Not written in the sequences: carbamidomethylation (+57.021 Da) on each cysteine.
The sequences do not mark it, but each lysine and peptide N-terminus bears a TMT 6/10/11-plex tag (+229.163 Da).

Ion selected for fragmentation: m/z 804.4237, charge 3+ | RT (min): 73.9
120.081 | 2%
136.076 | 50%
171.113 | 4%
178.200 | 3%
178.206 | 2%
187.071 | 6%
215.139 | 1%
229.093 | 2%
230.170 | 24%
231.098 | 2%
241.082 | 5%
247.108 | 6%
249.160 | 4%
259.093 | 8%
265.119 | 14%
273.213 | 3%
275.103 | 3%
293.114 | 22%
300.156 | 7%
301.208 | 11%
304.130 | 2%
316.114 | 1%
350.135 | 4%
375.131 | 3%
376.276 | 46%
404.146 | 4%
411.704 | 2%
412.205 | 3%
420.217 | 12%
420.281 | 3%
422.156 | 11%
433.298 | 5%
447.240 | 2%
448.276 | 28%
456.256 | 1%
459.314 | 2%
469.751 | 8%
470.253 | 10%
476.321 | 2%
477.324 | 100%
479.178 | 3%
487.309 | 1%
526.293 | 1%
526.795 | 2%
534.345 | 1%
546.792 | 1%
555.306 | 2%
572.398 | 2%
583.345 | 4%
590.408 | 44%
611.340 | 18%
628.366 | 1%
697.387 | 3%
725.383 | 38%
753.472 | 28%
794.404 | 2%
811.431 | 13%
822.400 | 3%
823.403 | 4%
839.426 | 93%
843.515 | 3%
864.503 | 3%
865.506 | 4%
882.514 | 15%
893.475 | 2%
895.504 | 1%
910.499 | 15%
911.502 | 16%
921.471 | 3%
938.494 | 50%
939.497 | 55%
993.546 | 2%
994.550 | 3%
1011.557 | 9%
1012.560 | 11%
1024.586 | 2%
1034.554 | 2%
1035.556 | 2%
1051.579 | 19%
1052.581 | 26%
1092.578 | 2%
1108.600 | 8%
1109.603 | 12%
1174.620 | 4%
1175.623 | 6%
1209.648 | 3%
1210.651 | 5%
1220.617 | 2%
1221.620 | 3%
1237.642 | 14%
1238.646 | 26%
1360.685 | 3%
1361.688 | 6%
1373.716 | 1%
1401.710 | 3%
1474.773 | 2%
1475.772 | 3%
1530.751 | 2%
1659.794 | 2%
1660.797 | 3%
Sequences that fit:
1. AFYNNVLGEYEEYITK (0.99)
Modified residues: only the fixed ones
Calculated monoisotopic mass: 2410.2462 Da
Backbone bonds with an ion: 15 of 15
Protein: Ornithine aminotransferase, mitochondrial (Oat, P29758)
Protein's organism: Mus musculus
Precursor neutral mass: 2410.249 Da
Peak assignments:
120.081: F immonium
136.076: Y immonium
171.113: internal-LG
187.071: internal-GE
215.139: internal-IT
229.093: internal-NN
230.170: tag ion
231.098: internal-EE-CO
241.082: internal-EE-H2O
259.093: internal-EE
265.119: internal-EY-CO
273.213: a1
275.103: internal-EY-H2O
293.114: internal-EY
300.156: internal-LGE
301.208: b1
350.135: internal-GEY
376.276: y1
404.146: internal-EYE-H2O
420.281: a2
422.156: internal-EYE
448.276: b2
459.314: y2-H2O
477.324: y2
479.178: internal-GEYE
572.398: y3-H2O
583.345: a3
590.408: y3
611.340: b3
697.387: a4
725.383: b4
753.472: y4
811.431: a5
822.400: b5-NH3
823.403: b5-NH3 M+1
839.426: b5
864.503: y5-H2O
882.514: y5
910.499: a6
911.502: a6 M+1
921.471: b6-NH3
938.494: b6
939.497: b6 M+1
993.546: y6-H2O
1011.557: y6
1012.560: y6 M+1
1034.554: b7-NH3
1051.579: b7
1108.600: b8
1174.620: y7
1209.648: a9
1220.617: b9-NH3
1221.620: b9-NH3 M+1
1237.642: b9
1360.685: y9

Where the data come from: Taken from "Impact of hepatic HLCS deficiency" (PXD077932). Sample source (organism): Mus musculus. Experimental condition: run type: fraction series; material: liver; genotype: Hlcs floxed; time: 24 h fasted; tmt mix: eGFP-injected control and iCre-injected Hlcs liver knockout; fraction: 7. The proteins were cleaved with trypsin. Instrument: Orbitrap Fusion Lumos; fragmentation: HCD.